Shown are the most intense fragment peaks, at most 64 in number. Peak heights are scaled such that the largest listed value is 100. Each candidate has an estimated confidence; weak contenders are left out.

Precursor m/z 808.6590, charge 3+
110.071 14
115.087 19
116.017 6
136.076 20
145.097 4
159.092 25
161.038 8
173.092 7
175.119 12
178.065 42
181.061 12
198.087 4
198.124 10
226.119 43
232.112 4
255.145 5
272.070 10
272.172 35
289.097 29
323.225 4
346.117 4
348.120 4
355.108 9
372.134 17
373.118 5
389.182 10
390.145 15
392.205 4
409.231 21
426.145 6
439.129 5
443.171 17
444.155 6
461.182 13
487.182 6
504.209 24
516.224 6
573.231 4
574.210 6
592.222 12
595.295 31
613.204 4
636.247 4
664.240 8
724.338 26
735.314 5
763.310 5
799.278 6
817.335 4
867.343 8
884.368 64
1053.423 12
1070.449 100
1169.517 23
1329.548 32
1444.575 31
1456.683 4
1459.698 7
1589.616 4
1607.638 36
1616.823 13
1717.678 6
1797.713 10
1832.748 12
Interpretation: C(cam)QTAMPQYDC(cam)VWC(cam)EGEHPR
Confidence: confident
Other contenders: none
Monoisotopic mass: 2422.9551 Da | Precursor mass error: +0.0 ppm | Explained intensity: 80% | Cleavages seen: 15 of 18 | Observed mass: 2422.955 Da | Stretches of unproven order: C1-Q2, P6-Q7, G15-E16
Ion assignments:
175.119	y1
272.172	y2
409.231	y3
595.295	y5
724.338	y6
884.368	y7
1070.449	y8
1169.517	y9
1329.548	y10
1444.575	y11
1607.638	y12
1832.748	y14
289.097	b2
390.145	b3
461.182	b4
592.222	b5
817.335	b7
255.145	y2-NH3
392.205	y3-NH3
867.343	y7-NH3
1053.423	y8-NH3
1589.616	y12-H2O
1717.678	y13-H2O
272.070	b2-NH3
372.134	b3-H2O
373.118	b3-NH3
443.171	b4-H2O
444.155	b4-NH3
574.210	b5-H2O
145.097	int. TA-CO
173.092	int. TA
198.124	int. PQ-CO
226.119	int. PQ
389.182	int. PQY
439.129	int. YDC(cam)
504.209	int. PQYD
664.240	int. PQYDC(cam)
763.310	int. PQYDC(cam)V
110.071	imm(H)
136.076	imm(Y)
159.092	imm(W)

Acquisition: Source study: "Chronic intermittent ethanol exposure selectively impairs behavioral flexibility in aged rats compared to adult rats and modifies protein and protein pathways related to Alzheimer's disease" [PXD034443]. The sample analysed here came from Rattus norvegicus. The digesting enzyme was trypsin. Data acquired on Q Exactive HF.